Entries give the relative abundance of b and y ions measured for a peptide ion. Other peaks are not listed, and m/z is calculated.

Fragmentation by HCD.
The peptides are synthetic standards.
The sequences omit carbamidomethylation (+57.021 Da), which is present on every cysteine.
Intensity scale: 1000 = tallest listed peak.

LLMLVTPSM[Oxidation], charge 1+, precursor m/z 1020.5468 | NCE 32
MZ=166.05|INT=140 [y1]
MZ=227.18|INT=340 [b2]
MZ=253.09|INT=260 [y2]
MZ=350.14|INT=1000 [y3]
MZ=358.22|INT=510 [b3]
MZ=451.19|INT=420 [y4]
MZ=471.30|INT=150 [b4]
MZ=550.25|INT=10 [y5]
MZ=570.37|INT=50 [b5]
MZ=671.42|INT=40 [b6]

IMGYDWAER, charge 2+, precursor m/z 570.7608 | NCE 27
MZ=175.12|INT=40 [y1]
MZ=245.13|INT=160 [b2]
MZ=302.15|INT=60 [b3]
MZ=375.20|INT=30 [y3]
MZ=514.22|INT=80 [y8++]
MZ=561.28|INT=120 [y4]
MZ=676.30|INT=130 [y5]
MZ=839.37|INT=70 [y6]
MZ=896.39|INT=1000 [y7]
MZ=1027.43|INT=260 [y8]

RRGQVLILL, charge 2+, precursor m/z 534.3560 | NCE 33
MZ=132.10|INT=140 [y1]
MZ=245.19|INT=300 [y2]
MZ=249.65|INT=30 [b4++]
MZ=299.18|INT=120 [b5++]
MZ=313.21|INT=30 [b2]
MZ=355.72|INT=700 [b6++]
MZ=412.27|INT=1000 [b7++]
MZ=468.81|INT=650 [b8++]
MZ=597.36|INT=40 [b5]
MZ=710.44|INT=190 [b6]
MZ=823.53|INT=190 [b7]

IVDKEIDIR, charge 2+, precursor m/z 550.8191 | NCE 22
MZ=175.12|INT=20 [y1]
MZ=213.16|INT=90 [b2]
MZ=288.20|INT=1000 [y2]
MZ=328.19|INT=30 [b3]
MZ=387.23|INT=30 [y6++]
MZ=403.23|INT=10 [y3]
MZ=444.74|INT=190 [y7++]
MZ=456.28|INT=30 [b4]
MZ=494.28|INT=80 [y8++]
MZ=516.31|INT=30 [y4]
MZ=585.32|INT=40 [b5]
MZ=645.36|INT=80 [y5]
MZ=698.41|INT=20 [b6]
MZ=773.45|INT=40 [y6]
MZ=813.44|INT=690 [b7]
MZ=888.48|INT=160 [y7]
MZ=926.52|INT=10 [b8]